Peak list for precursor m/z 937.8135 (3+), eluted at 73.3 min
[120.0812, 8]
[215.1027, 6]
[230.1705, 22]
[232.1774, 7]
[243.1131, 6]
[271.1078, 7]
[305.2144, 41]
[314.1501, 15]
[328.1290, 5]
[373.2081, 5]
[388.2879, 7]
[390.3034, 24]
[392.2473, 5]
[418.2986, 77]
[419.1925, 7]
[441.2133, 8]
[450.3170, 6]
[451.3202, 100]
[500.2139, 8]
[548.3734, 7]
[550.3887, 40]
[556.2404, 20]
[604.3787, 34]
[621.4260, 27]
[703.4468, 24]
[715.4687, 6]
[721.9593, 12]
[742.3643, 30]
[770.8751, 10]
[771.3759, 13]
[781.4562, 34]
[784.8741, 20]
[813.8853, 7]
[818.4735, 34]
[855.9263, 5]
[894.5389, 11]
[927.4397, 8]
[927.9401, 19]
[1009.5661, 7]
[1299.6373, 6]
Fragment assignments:
m/z 120.08: immonium F
m/z 215.10: internal-VD
m/z 305.21: tag ion
m/z 390.30: a1
m/z 418.30: b1
m/z 451.32: y1
m/z 550.39: y2
m/z 604.38: b2
m/z 621.43: y3
m/z 703.45: b3
m/z 781.46: y4
m/z 818.47: b4
m/z 894.54: y5
m/z 1009.57: y6
ID: (+304.21)-LWVDSC(+57.02)SEM(+15.99)FGGLDIC(+57.02)AVK(+304.21)
P(correct): 0.90
PTMs: a TMTpro tag on the N-terminus, carbamidomethylation on C6, oxidation on M9, carbamidomethylation on C16 and a TMTpro tag on K19
Monoisotopic mass: 2810.3938 Da
Error: +8.8 ppm
Explained intensity: 63%
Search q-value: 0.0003
From protein: Synapsin-3 (Syn3, O70441)
Location: 333-351

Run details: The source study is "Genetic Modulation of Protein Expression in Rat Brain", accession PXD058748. The sample was prepared from Rattus norvegicus. Sample details: material: whole brain. Proteins were cut into peptides with trypsin. The measurements used Orbitrap Fusion as the mass spectrometer and HCD for fragmentation.